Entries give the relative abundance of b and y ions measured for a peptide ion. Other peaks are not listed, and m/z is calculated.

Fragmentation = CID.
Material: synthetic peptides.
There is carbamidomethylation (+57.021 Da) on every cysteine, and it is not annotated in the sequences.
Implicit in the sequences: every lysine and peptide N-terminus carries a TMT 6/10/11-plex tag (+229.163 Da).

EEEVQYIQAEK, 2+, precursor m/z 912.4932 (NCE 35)
359.213   21 <b1>
376.276   45 <y1>
488.255   36 <b2>
505.318   25 <y2>
576.355   46 <y3>
617.298   93 <b3>
704.414   58 <y4>
716.366   65 <b4>
733.390   10 <y10^2+>
817.498   72 <y5>
844.425   100 <b5>
980.561   78 <y6>
1007.488   97 <b6>
1108.620   71 <y7>
1120.572   76 <b7>
1207.688   55 <y8>
1248.631   40 <b8>
1319.668   27 <b9>
1336.731   32 <y9>
1448.711   37 <b10>
1465.774   23 <y10>

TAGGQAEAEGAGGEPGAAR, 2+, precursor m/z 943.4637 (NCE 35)
331.218   8 <b1>
374.215   3 <y4>
402.255   8 <b2>
459.276   7 <b3>
471.267   88 <y5>
516.298   7 <b4>
600.310   4 <y6>
644.357   22 <b5>
657.331   6 <y7>
714.353   20 <y8>
715.394   19 <b6>
785.390   5 <y9>
842.411   63 <y10>
844.436   49 <b7>
915.473   16 <b8>
971.454   14 <y11>
1042.491   49 <y12>
1044.516   44 <b9>
1101.537   10 <b10>
1171.534   16 <y13>
1172.574   27 <b11>
1229.596   7 <b12>
1242.571   25 <y14>
1286.617   10 <b13>
1370.630   4 <y15>
1415.660   100 <b14>
1427.651   11 <y16>
1484.672   27 <y17>
1555.710   25 <y18>
1569.734   2 <b16>
1640.771   3 <b17>
1711.808   12 <b18>

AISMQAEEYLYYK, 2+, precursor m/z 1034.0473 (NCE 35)
301.207   15 <b1>
376.276   41 <y1>
414.291   43 <b2>
501.323   43 <b3>
539.339   73 <y2>
554.300   1 <y6^2+>
632.364   28 <b4>
702.402   100 <y3>
760.422   87 <b5>
815.486   58 <y4>
831.460   52 <b6>
883.947   1 <y12^2+>
960.502   66 <b7>
978.550   95 <y5>
1089.545   93 <b8>
1107.592   52 <y6>
1236.635   50 <y7>
1252.608   62 <b9>
1307.672   64 <y8>
1365.692   65 <b10>
1435.731   24 <y9>
1528.755   36 <b11>
1566.771   15 <y10>
1653.803   41 <y11>
1691.819   13 <b12>
1766.887   13 <y12>